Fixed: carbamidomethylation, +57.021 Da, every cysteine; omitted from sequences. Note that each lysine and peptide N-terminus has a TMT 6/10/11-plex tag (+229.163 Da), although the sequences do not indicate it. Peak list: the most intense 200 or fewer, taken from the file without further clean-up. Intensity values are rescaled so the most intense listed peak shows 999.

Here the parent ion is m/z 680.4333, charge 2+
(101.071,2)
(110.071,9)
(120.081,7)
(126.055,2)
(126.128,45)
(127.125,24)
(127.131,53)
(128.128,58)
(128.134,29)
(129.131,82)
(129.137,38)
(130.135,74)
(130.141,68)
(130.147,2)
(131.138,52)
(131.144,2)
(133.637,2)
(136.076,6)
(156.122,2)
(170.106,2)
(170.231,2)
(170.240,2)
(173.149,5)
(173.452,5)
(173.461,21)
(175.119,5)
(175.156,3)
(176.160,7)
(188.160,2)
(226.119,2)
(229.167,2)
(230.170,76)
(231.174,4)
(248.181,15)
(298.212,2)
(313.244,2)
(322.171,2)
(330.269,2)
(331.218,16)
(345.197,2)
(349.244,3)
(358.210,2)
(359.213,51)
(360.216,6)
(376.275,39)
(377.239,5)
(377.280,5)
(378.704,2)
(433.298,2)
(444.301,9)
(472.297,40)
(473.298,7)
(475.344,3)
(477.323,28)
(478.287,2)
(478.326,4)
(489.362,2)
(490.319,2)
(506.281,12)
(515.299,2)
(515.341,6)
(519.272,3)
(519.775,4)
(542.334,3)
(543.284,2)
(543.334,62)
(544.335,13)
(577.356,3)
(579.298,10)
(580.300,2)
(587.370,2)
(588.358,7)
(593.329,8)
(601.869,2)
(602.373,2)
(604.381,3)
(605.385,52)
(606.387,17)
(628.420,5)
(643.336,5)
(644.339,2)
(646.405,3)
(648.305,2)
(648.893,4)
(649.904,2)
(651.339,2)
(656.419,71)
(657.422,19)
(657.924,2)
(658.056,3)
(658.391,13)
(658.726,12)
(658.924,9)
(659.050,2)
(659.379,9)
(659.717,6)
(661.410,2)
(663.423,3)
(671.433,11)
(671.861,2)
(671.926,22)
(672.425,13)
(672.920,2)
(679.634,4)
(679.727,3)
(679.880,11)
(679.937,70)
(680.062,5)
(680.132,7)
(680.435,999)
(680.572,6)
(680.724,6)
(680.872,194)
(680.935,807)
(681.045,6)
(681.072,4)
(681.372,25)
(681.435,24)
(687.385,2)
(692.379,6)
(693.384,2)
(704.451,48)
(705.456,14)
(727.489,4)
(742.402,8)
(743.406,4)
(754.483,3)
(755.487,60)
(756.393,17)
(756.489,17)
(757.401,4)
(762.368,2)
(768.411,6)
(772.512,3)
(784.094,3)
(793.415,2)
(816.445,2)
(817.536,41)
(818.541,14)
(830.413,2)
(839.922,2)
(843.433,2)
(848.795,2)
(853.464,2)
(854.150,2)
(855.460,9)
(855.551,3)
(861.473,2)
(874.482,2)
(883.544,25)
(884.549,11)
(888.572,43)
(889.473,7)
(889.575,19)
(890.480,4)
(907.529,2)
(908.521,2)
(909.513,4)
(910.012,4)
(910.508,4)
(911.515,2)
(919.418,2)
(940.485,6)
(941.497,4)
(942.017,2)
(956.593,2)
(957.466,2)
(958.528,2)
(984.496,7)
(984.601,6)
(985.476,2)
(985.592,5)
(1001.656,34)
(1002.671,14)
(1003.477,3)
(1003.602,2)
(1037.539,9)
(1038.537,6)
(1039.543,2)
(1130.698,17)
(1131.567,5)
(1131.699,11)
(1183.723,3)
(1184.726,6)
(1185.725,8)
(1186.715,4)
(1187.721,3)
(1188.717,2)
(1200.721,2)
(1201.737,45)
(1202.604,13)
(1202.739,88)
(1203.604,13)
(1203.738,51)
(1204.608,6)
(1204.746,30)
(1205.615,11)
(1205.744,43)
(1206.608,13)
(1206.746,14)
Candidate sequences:
1. ELALVQTK | 0.99
Modifications: only the fixed ones; Mass error: -1.4 ppm; Intensity explained: 55%; Bond coverage: 7 of 7; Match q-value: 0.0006; From protein: E3 ubiquitin-protein ligase NEDD4-like (NEDD4L, Q96PU5)
Peak assignments: imm(Q) (101.071) | tag reporter (126.128) | tag reporter (127.125) | tag reporter (127.131) | tag reporter (128.128) | tag reporter (128.134) | tag reporter (129.131) | tag reporter (129.137) | tag reporter (130.135) | tag reporter (130.141) | tag reporter (130.147) | tag reporter (131.138) | tag reporter (131.144) | intact tag (230.170) | intact tag M+1 (231.174) | int(LAL) (298.212) | a_1+ (331.218) | b_1+ (359.213) | b_1+ M+1 (360.216) | y_1+ (376.275) | y_1+ M+1 (377.280) | a_2+ (444.301) | b_2+ (472.297) | b_2+ M+1 (473.298) | y_2+ (477.323) | y_2+ M+1 (478.326) | a_3+ (515.341) | b_3+ (543.334) | b_3+ M+1 (544.335) | y_3-H2O+ (587.370) | y_3-NH3+ (588.358) | y_3+ (605.385) | y_3+ M+1 (606.387) | a_4+ (628.420) | b_4+ (656.419) | b_4+ M+1 (657.422) | parent-H2O++ (671.433) | parent-NH3++ (671.926) | parent-NH3++ M+1 (672.425) | parent++ (680.435) | y_4+ (704.451) | y_4+ M+1 (705.456) | a_5+ (727.489) | b_5+ (755.487) | b_5+ M+1 (756.489) | y_5+ (817.536) | y_5+ M+1 (818.541) | a_6+ (855.551) | b_6+ (883.544) | b_6+ M+1 (884.549) | y_6+ (888.572) | y_6+ M+1 (889.575) | a_7+ (956.593) | b_7+ (984.601) | y_7+ (1001.656)

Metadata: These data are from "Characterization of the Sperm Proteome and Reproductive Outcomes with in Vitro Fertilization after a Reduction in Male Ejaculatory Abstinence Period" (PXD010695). Sample from Homo sapiens. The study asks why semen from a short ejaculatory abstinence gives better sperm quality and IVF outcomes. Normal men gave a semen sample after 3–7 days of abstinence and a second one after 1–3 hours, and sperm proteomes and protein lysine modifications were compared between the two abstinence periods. Sample conditions: material: sperm from semen; clinical group: normal. Enzyme: trypsin. Instrument: Orbitrap Fusion; fragmentation: HCD.